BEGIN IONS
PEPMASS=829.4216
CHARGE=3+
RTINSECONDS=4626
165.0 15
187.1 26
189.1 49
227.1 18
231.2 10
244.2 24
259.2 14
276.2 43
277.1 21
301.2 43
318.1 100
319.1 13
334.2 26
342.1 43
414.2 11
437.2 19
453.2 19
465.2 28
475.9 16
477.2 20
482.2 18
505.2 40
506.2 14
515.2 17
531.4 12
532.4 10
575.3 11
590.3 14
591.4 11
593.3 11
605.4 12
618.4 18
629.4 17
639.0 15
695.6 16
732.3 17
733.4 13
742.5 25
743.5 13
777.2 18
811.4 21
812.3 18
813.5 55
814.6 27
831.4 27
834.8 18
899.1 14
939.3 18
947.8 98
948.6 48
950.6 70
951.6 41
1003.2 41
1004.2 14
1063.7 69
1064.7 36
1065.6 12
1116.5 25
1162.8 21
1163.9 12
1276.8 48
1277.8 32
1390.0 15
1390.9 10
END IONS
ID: MGEFQPEDYINVLHALNTLGPK
Confidence: almost certain
Modified residues: none; Formula: C112H172N28O34S; Mass error: +4.8 ppm; Intensity explained: 60%; Bond coverage: 19 of 21; Source protein: RNA-editing substrate-binding complex 8 protein HEAT repeats domain-containing protein (Tb10.6k15.0150, Q389W4); Taxon: Trypanosoma brucei
Matched peaks: [(189.1, "b2"), (244.2, "y2"), (301.2, "y3"), (318.1, "b3"), (414.2, "y4"), (437.2, "a4"), (465.2, "b4"), (475.9, "y9++"), (515.2, "y5"), (575.3, "b5-H2O"), (593.3, "b5"), (629.4, "y6"), (639.0, "y12++"), (695.6, "y13++"), (742.5, "y7"), (743.5, "y7 M+1"), (777.2, "y14++"), (813.5, "y8"), (814.6, "y8 M+1"), (834.8, "y15++"), (899.1, "y16++"), (947.8, "y17++"), (950.6, "y9"), (951.6, "y9 M+1"), (1063.7, "y10"), (1064.7, "y10 M+1"), (1162.8, "y11"), (1163.9, "y11 M+1"), (1276.8, "y12"), (1277.8, "y12 M+1"), (1390.0, "y13"), (1390.9, "y13 M+1")]

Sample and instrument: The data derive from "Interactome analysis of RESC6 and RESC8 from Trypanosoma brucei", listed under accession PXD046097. In terms of species, the sample is from Trypanosoma brucei. Recorded for this sample: strain: procyclic form 29-13; material: mitochondrial extract; extract: streptavidin pulldown of biotinylated proteins; genotype: RESC8-TurboID, RESC14 RNAi. Proteolysis was carried out with trypsin. Fragmentation was carried out by HCD, with Orbitrap Fusion Lumos as the instrument. Fragments were measured at unit resolution, so match them within 0.5 m/z.